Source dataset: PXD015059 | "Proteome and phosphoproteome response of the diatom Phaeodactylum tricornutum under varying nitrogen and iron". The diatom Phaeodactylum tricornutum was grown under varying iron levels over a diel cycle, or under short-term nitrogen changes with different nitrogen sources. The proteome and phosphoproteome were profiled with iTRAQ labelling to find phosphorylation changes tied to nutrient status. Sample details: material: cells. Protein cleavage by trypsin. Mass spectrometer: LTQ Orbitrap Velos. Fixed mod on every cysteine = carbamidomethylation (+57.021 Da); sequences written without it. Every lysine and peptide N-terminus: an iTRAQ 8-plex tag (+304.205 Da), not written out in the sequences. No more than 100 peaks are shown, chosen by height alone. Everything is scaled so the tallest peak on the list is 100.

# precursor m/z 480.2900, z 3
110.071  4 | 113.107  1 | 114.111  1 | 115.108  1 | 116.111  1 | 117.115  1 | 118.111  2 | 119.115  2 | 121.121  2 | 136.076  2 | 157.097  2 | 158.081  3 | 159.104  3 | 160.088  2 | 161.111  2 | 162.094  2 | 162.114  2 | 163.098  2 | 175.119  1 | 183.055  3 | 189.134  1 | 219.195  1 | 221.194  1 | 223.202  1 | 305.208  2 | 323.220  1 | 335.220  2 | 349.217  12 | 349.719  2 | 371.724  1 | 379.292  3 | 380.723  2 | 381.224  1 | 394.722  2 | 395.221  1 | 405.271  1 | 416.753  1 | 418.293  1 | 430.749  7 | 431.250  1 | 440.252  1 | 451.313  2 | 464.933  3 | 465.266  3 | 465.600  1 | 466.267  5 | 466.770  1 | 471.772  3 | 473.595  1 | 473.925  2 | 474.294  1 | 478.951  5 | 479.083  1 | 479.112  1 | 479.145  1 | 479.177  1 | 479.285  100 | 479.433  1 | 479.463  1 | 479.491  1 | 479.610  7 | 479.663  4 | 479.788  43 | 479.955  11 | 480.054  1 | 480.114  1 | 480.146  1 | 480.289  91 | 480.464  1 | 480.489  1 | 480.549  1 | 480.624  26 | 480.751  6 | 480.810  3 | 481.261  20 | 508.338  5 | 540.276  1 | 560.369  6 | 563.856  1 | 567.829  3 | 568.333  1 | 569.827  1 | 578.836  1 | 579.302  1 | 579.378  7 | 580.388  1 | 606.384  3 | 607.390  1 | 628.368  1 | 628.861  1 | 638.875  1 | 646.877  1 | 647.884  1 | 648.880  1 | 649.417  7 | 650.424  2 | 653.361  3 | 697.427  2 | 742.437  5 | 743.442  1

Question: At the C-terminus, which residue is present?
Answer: Lysine, K.

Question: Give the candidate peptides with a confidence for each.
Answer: IAAHYAGK, probability 0.99

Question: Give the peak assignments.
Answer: 451.313 = y1; 508.338 = y2; 579.378 = y3; 742.437 = y4; 371.724 = y4^2; 440.252 = y5^2; 418.293 = b1; 560.369 = b3; 697.427 = b4; 349.217 = b4^2; 430.749 = b5^2; 466.267 = b6^2; 480.289 = parent^3; 110.071 = immonium H; 136.076 = immonium Y; 113.107 = reporter ion; 114.111 = reporter ion; 115.108 = reporter ion; 116.111 = reporter ion; 117.115 = reporter ion; 118.111 = reporter ion; 119.115 = reporter ion; 121.121 = reporter ion; 349.719 = b4^2 iso1; 431.250 = b5^2 iso1; 466.770 = b6^2 iso1; 743.442 = y4 iso1

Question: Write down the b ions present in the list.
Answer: b1, b3, b4, b5 and b6.

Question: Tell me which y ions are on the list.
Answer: y1, y2, y3, y4 and y5.

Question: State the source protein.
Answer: Uncharacterized protein (PTTT1_LOCUS9829, A0A8J9S1Z0), residues 362 to 369.

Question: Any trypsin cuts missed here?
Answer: The peptide contains none.